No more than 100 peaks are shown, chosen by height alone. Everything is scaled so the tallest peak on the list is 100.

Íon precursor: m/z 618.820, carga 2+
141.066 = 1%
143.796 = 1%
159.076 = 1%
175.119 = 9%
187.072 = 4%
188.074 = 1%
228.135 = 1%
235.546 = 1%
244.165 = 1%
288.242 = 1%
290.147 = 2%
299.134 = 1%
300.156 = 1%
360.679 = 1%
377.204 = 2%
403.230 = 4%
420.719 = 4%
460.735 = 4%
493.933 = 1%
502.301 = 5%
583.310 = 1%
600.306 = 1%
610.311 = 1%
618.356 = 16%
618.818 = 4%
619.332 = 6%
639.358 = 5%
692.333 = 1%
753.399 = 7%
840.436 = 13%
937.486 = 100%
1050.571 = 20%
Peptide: ADLPSNHVIDR
Match probability: 99%
Also possible: none
Elemental formula: C52H85N17O18
Calculated monoisotopic mass: 1235.6258 Da
Intensity explained: 85%
Protein match: Protein arginine N-methyltransferase 5 (PRMT5, O14744)
Location: 210-220
Taxon: Homo sapiens
Observed mass: 1235.625 Da
Termini: one end was not made by the enzyme
Assigned peaks: [(175.119, "y1 +R"), (290.147, "y2 +D"), (403.230, "y3 +I"), (502.301, "y4 +V"), (639.358, "y5 +H"), (753.399, "y6 +N"), (377.204, "y6++"), (840.436, "y7 +S"), (420.719, "y7++"), (937.486, "y8 +P"), (1050.571, "y9 +L"), (187.072, "b2 +AD"), (300.156, "b3 +L"), (460.735, "y8-NH3++"), (159.076, "a2"), (610.311, "parent-NH3++"), (618.818, "parent++"), (299.134, "int PSN"), (188.074, "b2 M+1")]

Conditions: Organism: Homo sapiens. Experimental condition: strain: LS174T; material: colon epithelial cell line. The peptides result from digestion with trypsin. The mass spectrometer was Q Exactive. Multiply charged fragments may be listed at their singly charged m/z, since the data were charge-deconvoluted.